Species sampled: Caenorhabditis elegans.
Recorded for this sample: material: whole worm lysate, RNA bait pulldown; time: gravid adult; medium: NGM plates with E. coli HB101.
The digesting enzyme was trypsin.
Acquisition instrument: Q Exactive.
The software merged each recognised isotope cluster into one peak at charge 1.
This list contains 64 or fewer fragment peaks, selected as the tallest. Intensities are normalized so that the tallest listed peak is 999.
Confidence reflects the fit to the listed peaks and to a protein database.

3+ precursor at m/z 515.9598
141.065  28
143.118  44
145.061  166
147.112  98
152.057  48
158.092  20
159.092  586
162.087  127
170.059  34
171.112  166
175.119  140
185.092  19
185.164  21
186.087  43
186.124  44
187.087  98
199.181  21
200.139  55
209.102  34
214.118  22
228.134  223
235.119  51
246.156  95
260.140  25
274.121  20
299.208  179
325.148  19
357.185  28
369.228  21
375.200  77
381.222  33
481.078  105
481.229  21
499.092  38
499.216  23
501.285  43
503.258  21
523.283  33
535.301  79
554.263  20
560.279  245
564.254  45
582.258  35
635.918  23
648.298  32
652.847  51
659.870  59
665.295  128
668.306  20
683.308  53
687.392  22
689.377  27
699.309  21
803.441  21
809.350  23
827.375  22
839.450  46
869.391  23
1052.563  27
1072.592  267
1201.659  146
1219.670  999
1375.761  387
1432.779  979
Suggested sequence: LGGVFAVRPNPGPHK
Est. probability: 0.99
PTMs: none; Matched intensity: 54%; Source protein: Small ribosomal subunit protein eS4 (rps-4, Q9N3X2); Neutral mass: 1544.858 Da
What each peak is:
141.065  28 (?)
143.118  44 (a2)
145.061  166 (?)
147.112  98 (y1)
152.057  48 (?)
158.092  20 (?)
159.092  586 (?)
162.087  127 (?)
170.059  34 (?)
171.112  166 (b2)
175.119  140 (?)
185.092  19 (?)
185.164  21 (?)
186.087  43 (?)
186.124  44 (?)
187.087  98 (?)
199.181  21 (?)
200.139  55 (a3)
209.102  34 (?)
214.118  22 (int. GGV)
228.134  223 (b3)
235.119  51 (int. PH)
246.156  95 (?)
260.140  25 (?)
274.121  20 (?)
299.208  179 (?)
325.148  19 (?)
357.185  28 (?)
369.228  21 (?)
375.200  77 (int. GVFA)
381.222  33 (y3)
481.078  105 (?)
481.229  21 (?)
499.092  38 (?)
499.216  23 (?)
501.285  43 (y9^2)
503.258  21 (?)
523.283  33 (?)
535.301  79 (y5)
554.263  20 (?)
560.279  245 (?)
564.254  45 (?)
582.258  35 (?)
635.918  23 (?)
648.298  32 (?)
652.847  51 (?)
659.870  59 (y12^2)
665.295  128 (?)
668.306  20 (?)
683.308  53 (?)
687.392  22 (?)
689.377  27 (?)
699.309  21 (?)
803.441  21 (?)
809.350  23 (?)
827.375  22 (?)
839.450  46 (?)
869.391  23 (?)
1052.563  27 (?)
1072.592  267 (y10)
1201.659  146 (?)
1219.670  999 (y11)
1375.761  387 (y13)
1432.779  979 (y14)